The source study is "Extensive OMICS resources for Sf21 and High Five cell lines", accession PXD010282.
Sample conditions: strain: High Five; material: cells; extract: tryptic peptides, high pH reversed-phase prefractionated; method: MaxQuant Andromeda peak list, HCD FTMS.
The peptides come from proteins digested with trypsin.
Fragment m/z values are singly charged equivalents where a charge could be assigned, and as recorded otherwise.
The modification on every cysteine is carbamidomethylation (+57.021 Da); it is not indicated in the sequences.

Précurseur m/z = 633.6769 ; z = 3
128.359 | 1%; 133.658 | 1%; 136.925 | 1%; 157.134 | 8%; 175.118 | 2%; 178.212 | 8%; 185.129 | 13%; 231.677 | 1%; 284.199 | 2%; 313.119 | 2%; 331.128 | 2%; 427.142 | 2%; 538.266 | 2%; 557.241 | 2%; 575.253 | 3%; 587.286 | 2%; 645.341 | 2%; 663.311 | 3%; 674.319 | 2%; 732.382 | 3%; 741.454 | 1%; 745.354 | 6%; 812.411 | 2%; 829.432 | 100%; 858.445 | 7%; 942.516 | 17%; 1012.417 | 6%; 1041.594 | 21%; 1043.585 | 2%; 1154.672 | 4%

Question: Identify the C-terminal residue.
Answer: Arginine (R)

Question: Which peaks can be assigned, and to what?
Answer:
m/z 157.134: a2
m/z 175.118: y1
m/z 185.129: b2
m/z 284.199: b3
m/z 331.128: internal-SAGD
m/z 645.341: y5
m/z 732.382: y6
m/z 745.354: b8
m/z 812.411: y7-NH3
m/z 829.432: y7
m/z 858.445: b9
m/z 942.516: y8
m/z 1041.594: y9
m/z 1154.672: y10

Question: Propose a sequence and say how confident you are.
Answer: {"IAVSAGDMIVIPSGIYHR": 0.99}

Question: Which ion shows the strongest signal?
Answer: m/z 829.432 is assigned as y7, that is, the last 7 residues (PSGIYHR), charge 1+.

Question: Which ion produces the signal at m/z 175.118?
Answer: Peak at m/z 175.118, assigned y1: the last residue (R), charge 1+.